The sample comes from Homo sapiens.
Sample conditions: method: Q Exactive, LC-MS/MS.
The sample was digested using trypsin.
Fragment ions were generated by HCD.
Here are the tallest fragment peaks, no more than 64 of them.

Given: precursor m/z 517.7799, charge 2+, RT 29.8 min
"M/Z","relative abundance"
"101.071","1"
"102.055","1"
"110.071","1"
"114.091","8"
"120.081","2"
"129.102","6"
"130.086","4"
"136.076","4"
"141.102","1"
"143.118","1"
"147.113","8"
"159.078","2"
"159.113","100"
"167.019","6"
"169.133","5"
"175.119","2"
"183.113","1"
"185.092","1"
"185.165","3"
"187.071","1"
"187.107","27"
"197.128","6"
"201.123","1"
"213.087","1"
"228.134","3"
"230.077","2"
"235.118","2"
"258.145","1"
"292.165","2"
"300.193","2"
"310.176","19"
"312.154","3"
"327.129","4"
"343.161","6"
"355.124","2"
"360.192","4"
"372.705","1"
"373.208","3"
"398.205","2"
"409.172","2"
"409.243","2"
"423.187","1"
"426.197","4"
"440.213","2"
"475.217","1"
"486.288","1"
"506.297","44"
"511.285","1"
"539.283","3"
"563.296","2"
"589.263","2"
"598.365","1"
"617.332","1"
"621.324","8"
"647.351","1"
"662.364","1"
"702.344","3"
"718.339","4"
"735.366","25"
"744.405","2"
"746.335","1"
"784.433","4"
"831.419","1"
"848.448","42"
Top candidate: SVINDPVYK (99%)
Modifications: none; Calculated monoisotopic mass: 1033.5444 Da; Mass error: +0.8 ppm; From protein: UDP-glucuronosyltransferase 2B15 (UGT2B15, P54855); Organism: Homo sapiens; Order taken from the database: S1-V2
Fragment assignments: y1-18 129.10 | y1-17 130.09 | immonium Y 136.08 | y1 147.11 | a2 159.11 | int. PV-28 169.13 | int. DP-28 185.09 | b2 187.11 | int. PV 197.13 | int. DP 213.09 | int. IN 228.13 | int. ND 230.08 | y2-18 292.17 | b3 300.19 | y2 310.18 | int. DPV 312.15 | int. NDP 327.13 | int. IND 343.16 | int. PVY 360.19 | y3 409.24 | int. NDPV 426.20 | int. INDP 440.21 | int. DPVY 475.22 | y4 506.30 | y5 621.32 | y6-17 718.34 | y6 735.37 | y7-17 831.42 | y7 848.45